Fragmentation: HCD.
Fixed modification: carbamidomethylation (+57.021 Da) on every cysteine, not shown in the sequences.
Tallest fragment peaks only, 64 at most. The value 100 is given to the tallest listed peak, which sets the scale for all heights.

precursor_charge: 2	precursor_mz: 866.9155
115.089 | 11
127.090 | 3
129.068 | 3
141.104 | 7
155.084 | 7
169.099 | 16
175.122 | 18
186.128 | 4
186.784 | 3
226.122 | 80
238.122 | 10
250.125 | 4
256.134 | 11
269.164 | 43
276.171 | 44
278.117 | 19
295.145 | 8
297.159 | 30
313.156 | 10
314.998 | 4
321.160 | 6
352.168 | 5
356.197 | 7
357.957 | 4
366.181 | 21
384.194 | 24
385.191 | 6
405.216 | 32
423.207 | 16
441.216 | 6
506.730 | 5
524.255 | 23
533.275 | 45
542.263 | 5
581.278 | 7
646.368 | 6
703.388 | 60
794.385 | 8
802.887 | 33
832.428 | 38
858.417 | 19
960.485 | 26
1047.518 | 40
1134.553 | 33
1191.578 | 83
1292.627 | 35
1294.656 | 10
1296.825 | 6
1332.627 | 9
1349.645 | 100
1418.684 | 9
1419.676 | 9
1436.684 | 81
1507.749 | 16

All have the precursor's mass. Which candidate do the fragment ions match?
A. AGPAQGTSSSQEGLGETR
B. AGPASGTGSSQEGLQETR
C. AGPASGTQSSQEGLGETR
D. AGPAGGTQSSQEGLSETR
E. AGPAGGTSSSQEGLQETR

Best fit: B
Counting the matched b and y ions gives 8 for A, 19 for B, 14 for C, 8 for D and 14 for E.

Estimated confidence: secure
Annotation: {"internal GP-CO": 127.090, "b2": 129.068, "internal PA-CO": 141.104, "internal GP": 155.084, "internal PA": 169.099, "y1": 175.122, "b3": 226.122, "internal PAS-H2O": 238.122, "internal PAS": 256.134, "a4": 269.164, "y2": 276.171, "b4": 297.159, "internal GPAS": 313.156, "a5": 356.197, "b5-H2O": 366.181, "b5": 384.194, "y3": 405.216, "b6-H2O": 423.207, "b6": 441.216, "y4": 533.275, "b7": 542.263, "b8-H2O": 581.278, "y5": 646.368, "y6": 703.388, "y16-NH3^2": 794.385, "y16^2": 802.887, "y7": 832.428, "parent-NH3^2": 858.417, "y8": 960.485, "y9": 1047.518, "y10": 1134.553, "y11": 1191.578, "y12": 1292.627, "y13-NH3": 1332.627, "y13": 1349.645, "y14-H2O": 1418.684, "y14-H2O+i": 1419.676, "y14": 1436.684}